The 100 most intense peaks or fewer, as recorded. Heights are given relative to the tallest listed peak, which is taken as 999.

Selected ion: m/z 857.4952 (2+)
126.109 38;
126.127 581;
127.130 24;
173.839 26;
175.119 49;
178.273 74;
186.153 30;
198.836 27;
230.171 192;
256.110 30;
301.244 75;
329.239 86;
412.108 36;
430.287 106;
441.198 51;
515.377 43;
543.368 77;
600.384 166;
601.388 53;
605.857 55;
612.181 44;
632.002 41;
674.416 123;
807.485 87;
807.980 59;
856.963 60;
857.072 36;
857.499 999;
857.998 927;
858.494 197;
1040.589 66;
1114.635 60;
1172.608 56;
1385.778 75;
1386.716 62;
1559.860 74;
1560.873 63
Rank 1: [TMT6plex]-VTIMPK[Succinyl]DIQLAR (confidence 0.90)
Modified residues: a TMT 6/10/11-plex tag on the N-terminus and succinylation on K6
Precursor error: +3.5 ppm
Cleavages seen: 6 of 11
Precursor neutral mass: 1712.976 Da
Stretches of unproven order: P5-D7, I8-A11
Peak identities: 126.127 [reporter] | 127.130 [reporter] | 175.119 [y1] | 230.171 [tag ion] | 301.244 [a1] | 329.239 [b1] | 430.287 [b2] | 441.198 [int. PK[Succinyl]D] | 515.377 [a3] | 543.368 [b3] | 600.384 [y5] | 601.388 [y5 isotope] | 674.416 [b4] | 857.499 [p++] | 857.998 [p++ isotope] | 858.494 [p++ 2nd isotope]

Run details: Species in the dataset: Homo sapiens and Rattus norvegicus. Peptides were generated by digestion with Arg-C. These are HCD spectra acquired on Orbitrap Fusion Lumos.